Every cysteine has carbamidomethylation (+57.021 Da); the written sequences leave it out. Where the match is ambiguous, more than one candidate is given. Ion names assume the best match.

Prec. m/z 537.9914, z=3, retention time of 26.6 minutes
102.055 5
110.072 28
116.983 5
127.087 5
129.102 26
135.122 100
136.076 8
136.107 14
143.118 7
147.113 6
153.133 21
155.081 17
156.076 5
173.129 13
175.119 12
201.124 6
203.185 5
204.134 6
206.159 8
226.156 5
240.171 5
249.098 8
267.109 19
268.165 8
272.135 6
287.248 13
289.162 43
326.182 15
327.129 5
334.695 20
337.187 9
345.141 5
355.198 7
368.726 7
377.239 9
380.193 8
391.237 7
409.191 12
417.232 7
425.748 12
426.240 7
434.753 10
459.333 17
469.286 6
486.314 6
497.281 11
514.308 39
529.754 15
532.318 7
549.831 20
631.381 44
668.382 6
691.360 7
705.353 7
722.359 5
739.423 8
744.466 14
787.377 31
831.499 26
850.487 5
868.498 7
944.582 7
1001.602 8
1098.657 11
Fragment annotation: none
Call: no reliable match

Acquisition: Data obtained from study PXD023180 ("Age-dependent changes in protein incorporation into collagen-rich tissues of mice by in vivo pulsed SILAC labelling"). The sample comes from Mus musculus. The protease here was trypsin. The data were collected using HCD fragmentation.